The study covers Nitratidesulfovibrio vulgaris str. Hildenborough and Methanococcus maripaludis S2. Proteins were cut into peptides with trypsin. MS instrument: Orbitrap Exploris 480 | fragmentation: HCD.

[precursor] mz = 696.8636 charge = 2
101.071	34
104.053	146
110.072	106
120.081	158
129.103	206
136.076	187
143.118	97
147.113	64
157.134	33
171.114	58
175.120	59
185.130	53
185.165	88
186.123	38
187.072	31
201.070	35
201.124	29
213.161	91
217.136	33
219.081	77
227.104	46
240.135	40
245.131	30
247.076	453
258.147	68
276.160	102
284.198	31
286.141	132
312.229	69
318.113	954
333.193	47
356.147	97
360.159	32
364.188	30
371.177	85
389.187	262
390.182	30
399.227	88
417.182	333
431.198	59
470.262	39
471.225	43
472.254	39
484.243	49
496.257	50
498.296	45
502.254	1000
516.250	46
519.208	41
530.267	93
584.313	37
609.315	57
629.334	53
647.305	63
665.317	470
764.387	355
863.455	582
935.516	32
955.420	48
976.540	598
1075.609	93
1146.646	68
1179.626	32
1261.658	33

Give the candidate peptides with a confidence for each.
MDAVIVVYPEEK
Confidence: confident

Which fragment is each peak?
502.25: y4
318.11: b3
976.54: y8
863.46: y7
665.32: y5
247.08: b2
764.39: y6
417.18: b4
389.19: a4
129.10: y1-18
136.08: immonium Y
104.05: immonium M
286.14: internal DAV
276.16: y2
143.12: internal AV-28
356.15: internal PEE
530.27: b5
1075.61: y9
213.16: internal VI
399.23: internal DAVI
185.17: internal VI-28
219.08: a2
312.23: internal VIV
1146.65: y10
258.15: y2-18
147.11: y1
647.31: y5-18
171.11: internal AV
629.33: b6
484.24: y4-18
227.10: internal PE
519.21: internal YPEE
284.20: internal AVI
187.07: internal DA

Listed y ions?
y1, y2, y4, y5, y6, y7, y8, y9 and y10.

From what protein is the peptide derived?
Ornithine cyclodeaminase (MMP1218, Q6LXX7, Methanococcus maripaludis), residues 120 to 131.